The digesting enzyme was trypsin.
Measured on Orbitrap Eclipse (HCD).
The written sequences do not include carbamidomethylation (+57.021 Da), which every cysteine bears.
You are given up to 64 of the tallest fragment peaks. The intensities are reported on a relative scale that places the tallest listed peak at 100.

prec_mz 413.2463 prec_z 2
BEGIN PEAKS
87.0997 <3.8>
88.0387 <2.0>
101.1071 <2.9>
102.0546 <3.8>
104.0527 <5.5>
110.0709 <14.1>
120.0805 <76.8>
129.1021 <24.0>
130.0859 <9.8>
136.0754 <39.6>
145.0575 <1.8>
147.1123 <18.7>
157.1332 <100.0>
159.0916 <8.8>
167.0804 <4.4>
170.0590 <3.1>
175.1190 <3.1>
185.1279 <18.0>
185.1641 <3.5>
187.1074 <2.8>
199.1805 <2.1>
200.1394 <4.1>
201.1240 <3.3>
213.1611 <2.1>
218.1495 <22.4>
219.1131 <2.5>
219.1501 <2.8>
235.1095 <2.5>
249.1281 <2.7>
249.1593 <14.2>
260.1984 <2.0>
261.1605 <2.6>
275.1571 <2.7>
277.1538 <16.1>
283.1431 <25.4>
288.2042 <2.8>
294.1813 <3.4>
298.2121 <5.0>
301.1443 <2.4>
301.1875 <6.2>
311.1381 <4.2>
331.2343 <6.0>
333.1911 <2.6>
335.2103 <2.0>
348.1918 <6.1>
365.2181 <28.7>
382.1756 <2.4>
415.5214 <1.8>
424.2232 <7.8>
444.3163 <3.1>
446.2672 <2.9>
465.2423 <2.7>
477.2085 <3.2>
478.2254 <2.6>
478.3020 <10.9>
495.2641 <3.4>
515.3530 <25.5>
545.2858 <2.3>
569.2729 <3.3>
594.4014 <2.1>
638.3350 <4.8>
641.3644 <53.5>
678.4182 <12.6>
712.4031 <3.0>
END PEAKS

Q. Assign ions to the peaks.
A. imm K (101.1071) | imm F (120.0805) | y1-H2O (129.1021) | y1-NH3 (130.0859) | imm Y (136.0754) | y1 (147.1123) | y2-H2O (200.1394) | y2-NH3 (201.1240) | y2 (218.1495) | a2 (283.1431) | internal ALL (298.2121) | b2 (311.1381) | y3 (331.2343) | internal YAL (348.1918) | b3 (382.1756) | y4 (444.3163) | b4 (495.2641) | y5 (515.3530) | y6 (678.4182)

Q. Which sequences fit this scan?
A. FYALLAK
Estimated probability: 0.99
Alternatives: n/a

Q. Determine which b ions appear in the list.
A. b2, b3 and b4.

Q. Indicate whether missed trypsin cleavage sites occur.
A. Zero.